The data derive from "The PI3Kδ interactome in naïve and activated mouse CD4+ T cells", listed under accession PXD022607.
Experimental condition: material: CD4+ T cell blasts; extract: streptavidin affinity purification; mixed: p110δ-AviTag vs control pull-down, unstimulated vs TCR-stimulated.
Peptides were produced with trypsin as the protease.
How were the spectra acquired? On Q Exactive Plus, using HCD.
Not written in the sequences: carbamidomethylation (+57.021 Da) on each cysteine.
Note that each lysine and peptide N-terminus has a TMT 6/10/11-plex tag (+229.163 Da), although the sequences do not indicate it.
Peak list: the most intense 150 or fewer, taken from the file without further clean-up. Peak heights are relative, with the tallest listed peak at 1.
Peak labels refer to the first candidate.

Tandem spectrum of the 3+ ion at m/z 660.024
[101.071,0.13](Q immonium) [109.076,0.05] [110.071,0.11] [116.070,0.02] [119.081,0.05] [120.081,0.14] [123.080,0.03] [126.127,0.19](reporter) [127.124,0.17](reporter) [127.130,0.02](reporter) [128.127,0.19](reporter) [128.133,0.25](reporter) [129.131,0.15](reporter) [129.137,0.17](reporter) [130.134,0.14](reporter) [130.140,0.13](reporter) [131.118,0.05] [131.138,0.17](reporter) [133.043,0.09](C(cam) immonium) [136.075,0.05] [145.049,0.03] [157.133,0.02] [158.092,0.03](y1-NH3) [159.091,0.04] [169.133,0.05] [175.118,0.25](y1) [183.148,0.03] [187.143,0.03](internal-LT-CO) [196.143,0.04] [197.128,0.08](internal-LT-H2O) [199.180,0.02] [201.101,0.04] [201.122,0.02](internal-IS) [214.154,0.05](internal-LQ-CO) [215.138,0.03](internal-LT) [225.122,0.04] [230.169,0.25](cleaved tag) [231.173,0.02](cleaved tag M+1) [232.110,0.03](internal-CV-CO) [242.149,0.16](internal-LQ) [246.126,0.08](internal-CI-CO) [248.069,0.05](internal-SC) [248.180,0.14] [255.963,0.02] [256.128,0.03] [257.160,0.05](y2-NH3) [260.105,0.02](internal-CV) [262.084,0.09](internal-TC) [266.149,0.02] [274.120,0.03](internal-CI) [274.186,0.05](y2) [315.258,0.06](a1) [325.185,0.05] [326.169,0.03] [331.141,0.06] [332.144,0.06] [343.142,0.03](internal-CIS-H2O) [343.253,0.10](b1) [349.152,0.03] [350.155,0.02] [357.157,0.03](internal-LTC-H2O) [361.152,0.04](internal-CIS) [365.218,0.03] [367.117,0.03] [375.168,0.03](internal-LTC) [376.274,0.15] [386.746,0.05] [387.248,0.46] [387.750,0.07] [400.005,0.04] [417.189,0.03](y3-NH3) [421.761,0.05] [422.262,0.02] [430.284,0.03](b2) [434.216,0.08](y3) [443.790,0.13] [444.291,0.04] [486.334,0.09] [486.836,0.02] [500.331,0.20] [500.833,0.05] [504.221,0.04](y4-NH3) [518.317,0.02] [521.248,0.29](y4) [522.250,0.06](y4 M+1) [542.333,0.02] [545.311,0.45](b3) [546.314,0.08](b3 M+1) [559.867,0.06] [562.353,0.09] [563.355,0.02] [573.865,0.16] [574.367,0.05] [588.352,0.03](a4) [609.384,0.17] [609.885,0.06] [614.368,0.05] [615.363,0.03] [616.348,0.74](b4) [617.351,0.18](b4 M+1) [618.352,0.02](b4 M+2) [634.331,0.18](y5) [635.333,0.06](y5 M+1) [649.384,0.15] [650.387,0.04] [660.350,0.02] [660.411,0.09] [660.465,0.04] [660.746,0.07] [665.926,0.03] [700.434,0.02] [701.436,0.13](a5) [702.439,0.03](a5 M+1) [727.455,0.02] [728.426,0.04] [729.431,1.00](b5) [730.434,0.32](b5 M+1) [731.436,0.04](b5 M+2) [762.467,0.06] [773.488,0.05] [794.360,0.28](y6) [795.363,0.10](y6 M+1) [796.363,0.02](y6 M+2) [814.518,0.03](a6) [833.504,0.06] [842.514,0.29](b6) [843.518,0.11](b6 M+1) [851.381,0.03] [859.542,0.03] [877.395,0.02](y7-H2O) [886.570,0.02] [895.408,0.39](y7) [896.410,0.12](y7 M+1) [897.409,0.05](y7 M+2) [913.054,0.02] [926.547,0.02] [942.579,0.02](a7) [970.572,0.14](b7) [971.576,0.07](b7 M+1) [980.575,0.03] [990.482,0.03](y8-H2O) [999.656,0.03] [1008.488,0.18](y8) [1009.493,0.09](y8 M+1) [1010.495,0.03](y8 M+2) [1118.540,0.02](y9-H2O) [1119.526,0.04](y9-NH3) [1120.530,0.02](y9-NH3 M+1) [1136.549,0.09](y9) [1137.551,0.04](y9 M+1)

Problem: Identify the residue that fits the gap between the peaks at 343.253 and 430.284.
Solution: The spacing comes out at 87.031. That corresponds to serine (S), residue mass 87.032.

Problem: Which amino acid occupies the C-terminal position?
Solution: R, arginine.

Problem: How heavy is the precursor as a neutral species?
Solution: It is 1977.050 Da, since (m/z − 1.00728) × 3 gives that value.

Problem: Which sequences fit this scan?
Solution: ISDALLQLTCISCVR (near certain)

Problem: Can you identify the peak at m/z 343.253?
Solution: Assignment for m/z 343.253: b1, i.e. the first residue (I), charge 1+.

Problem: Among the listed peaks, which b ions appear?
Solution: b1, b2, b3, b4, b5, b6 and b7.